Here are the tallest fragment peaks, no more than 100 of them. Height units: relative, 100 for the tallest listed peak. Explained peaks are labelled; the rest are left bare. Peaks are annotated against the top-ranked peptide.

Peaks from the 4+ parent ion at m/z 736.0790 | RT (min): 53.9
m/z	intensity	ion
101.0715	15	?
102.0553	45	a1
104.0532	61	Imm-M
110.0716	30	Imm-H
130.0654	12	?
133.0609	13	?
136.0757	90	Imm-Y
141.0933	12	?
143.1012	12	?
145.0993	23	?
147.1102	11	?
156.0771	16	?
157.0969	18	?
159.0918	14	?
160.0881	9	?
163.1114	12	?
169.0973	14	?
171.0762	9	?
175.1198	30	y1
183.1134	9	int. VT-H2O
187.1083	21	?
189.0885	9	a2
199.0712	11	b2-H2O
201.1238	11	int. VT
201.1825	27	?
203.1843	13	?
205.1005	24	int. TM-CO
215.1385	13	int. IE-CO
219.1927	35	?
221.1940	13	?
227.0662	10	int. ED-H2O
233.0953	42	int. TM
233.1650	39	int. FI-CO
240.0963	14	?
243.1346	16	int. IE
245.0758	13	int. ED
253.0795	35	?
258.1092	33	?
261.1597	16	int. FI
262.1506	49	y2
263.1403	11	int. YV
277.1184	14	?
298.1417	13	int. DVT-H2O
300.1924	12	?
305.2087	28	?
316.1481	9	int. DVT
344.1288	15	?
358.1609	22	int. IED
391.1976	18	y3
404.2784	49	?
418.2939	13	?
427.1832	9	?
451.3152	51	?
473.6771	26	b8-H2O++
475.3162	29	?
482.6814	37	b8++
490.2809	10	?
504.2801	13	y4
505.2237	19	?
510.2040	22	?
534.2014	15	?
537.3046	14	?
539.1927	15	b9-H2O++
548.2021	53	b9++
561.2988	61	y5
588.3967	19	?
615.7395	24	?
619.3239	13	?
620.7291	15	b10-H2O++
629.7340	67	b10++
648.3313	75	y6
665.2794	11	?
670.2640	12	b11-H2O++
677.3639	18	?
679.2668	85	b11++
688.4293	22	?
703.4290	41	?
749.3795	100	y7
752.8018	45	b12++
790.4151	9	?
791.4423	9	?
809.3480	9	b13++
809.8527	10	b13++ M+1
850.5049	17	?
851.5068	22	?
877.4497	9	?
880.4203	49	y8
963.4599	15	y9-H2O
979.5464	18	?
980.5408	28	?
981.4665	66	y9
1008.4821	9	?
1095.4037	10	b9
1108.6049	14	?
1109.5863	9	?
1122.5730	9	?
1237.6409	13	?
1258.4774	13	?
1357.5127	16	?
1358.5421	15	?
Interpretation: ESHPHDM[Oxidation]NMYVFIEDVTMTSGIESR [0.70]; ESHP[Oxidation]HDMNMYVFIEDVTMTSGIESR [0.15]; something else [0.15]
Same sequence; the site is what is uncertain.
Organism: Penaeus vannamei
Observed mass: 2940.287 Da

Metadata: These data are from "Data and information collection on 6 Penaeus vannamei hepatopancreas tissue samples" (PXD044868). Biological source: Penaeus vannamei. The protease used was trypsin. Note that the instrument was Q Exactive HF.